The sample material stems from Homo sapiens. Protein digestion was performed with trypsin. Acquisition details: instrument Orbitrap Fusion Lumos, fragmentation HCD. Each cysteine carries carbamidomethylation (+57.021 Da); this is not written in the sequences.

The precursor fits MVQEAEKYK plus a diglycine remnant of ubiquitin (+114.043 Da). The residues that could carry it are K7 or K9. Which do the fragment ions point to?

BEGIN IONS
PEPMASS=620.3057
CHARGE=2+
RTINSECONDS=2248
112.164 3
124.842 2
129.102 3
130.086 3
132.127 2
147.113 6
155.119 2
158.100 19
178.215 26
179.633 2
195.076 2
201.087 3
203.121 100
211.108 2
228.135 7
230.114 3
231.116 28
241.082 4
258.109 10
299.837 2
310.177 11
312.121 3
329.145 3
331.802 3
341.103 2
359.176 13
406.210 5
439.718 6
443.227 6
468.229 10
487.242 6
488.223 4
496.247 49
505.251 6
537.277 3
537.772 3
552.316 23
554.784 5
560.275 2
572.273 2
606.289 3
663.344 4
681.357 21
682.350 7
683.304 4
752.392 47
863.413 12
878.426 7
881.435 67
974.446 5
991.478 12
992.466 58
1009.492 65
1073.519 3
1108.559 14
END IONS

K7 carries the modification: MVQEAEK[GG]YK. y1 at 147.113 and y2 at 310.177: consistent with K7, not with K9.

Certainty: 0.99
Fragment ions:
129.102	y1-H2O
130.086	y1-NH3
147.113	y1
201.087	int. EA
203.121	a2
228.135	int. VQ
230.114	int. QE-CO
231.116	b2
258.109	int. QE
310.177	y2
329.145	int. QEA
359.176	b3
406.210	int. K[GG]Y
443.227	int. AEK[GG]
488.223	b4
496.247	y7-H2O++
505.251	y7++
552.316	y3
554.784	y8++
606.289	int. AEK[GG]Y
663.344	y4-H2O
681.357	y4
752.392	y5
881.435	y6
991.478	y7-H2O
992.466	y7-NH3
1009.492	y7
1108.559	y8